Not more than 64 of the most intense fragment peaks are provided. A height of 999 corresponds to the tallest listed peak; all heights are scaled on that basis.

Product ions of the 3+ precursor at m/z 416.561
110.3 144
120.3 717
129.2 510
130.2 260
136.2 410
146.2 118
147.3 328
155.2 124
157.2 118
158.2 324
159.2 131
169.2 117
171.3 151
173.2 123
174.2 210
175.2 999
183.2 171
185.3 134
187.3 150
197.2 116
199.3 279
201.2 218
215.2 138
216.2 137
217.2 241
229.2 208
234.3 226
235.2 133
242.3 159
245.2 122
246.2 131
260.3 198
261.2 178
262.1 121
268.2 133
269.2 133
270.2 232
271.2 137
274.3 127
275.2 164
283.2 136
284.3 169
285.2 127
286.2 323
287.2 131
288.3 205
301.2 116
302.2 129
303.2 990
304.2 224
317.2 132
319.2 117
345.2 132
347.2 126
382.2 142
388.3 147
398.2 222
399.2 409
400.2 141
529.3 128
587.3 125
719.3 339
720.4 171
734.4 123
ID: KW[Trp->Kynurenin]DLGDIIGAR, 90%
Chemical formula: C55H90N16O17
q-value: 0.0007
Source protein: Lysine--tRNA ligase, heat inducible (lysU, P0A8N6)
Taxon: Escherichia coli
Fragment matches: 175.2 -> y(1), 303.2 -> y(3), 719.3 -> b(6), 720.4 -> b(6) 13C, 246.2 -> y(2), 529.3 -> y(5) or b(4)-H2O, 274.3 -> b(4)²⁺, 319.2 -> b(2), 301.2 -> b(2)-H2O

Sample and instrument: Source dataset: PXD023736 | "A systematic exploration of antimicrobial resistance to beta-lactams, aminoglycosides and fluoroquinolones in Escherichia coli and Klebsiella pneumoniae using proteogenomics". The sample under study is from Escherichia coli. Conditions of this sample: material: cell pellet; medium: Mueller-Hinton II broth; time: overnight culture. Cleavage enzyme: trypsin. Instrument and fragmentation method: Orbitrap Fusion Lumos, HCD. Fragment masses are of low resolution, good to about 0.5 m/z.